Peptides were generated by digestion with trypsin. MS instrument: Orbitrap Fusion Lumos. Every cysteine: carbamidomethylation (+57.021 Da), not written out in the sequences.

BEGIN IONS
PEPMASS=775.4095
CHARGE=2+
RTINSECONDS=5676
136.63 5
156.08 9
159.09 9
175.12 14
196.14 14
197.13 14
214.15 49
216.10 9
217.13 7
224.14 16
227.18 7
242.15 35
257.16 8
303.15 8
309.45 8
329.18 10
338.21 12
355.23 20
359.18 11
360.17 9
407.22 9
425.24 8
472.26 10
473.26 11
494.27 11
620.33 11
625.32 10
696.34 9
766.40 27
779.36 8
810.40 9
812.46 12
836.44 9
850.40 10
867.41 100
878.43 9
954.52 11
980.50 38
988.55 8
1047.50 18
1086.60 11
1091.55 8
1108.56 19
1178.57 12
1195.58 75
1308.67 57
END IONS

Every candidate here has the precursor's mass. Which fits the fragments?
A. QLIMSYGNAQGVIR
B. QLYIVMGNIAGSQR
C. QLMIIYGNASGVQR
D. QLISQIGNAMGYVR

Choose D, QLISQIGNAMGYVR.

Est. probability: 99%
What each peak is: 175.12: y1 +R, 494.27: y4 +GYV, 625.32: y5 +M, 696.34: y6 +A, 810.40: y7 +N, 867.41: y8 +G, 980.50: y9 +I, 1108.56: y10 +Q, 1195.58: y11 +S, 1308.67: y12 +I, 242.15: b2 +QL, 355.23: b3 +I, 257.16: y2-17, 850.40: y8-17, 1091.55: y10-17, 1178.57: y11-17, 224.14: b2-18, 338.21: b3-17, 425.24: b4-17, 214.15: a2, 766.40: p-18^2, 216.10: int(SQ), 227.18: int(LI), 329.18: int(ISQ)